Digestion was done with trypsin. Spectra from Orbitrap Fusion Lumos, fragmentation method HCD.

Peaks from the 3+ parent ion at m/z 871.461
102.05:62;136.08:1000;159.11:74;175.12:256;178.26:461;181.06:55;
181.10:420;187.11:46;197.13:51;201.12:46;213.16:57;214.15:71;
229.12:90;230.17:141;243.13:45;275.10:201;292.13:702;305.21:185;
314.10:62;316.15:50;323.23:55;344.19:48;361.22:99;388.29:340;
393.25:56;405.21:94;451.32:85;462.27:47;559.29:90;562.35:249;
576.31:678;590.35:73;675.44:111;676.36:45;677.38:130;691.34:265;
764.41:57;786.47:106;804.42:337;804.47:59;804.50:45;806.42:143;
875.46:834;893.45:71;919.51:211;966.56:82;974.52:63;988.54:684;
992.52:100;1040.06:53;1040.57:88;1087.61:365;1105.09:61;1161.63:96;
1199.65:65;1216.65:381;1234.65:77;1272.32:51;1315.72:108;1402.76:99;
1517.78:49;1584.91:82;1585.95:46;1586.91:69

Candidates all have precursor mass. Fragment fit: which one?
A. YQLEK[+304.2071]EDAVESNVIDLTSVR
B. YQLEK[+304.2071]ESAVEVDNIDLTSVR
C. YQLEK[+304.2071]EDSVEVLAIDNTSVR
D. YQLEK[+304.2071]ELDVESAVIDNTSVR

C, which is YQLEK[+304.2071]EDSVEVLAIDNTSVR.

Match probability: 99%
Fragment annotation:
  136.08 Y immonium
  875.46 y8
  292.13 b2
  988.54 y9
  576.31 y5
  1216.65 y11
  1087.61 y10
  804.42 y7
  691.34 y6
  175.12 y1
  562.35 int EK[+304.2071]
  275.10 b2-NH3
  305.21 cleaved tag
  806.42 int EK[+304.2071]ED
  677.38 int K[+304.2071]ED
  675.44 int LEK[+304.2071]
  1315.72 y12
  361.22 y3
  1402.76 y13
  405.21 b3
  229.12 int VE
  559.29 y5-NH3
  1040.57 y16(2+) M+1
  966.56 b5
  159.11 int SV-CO
  102.05 E immonium
  213.16 int VL
  764.41 int K[+304.2071]EDS
  1040.06 y16(2+)
  316.15 int SVE
  1517.78 y14
  344.19 y3-NH3
  462.27 y4
  201.12 int VE-CO
  187.11 int SV
  243.13 int LE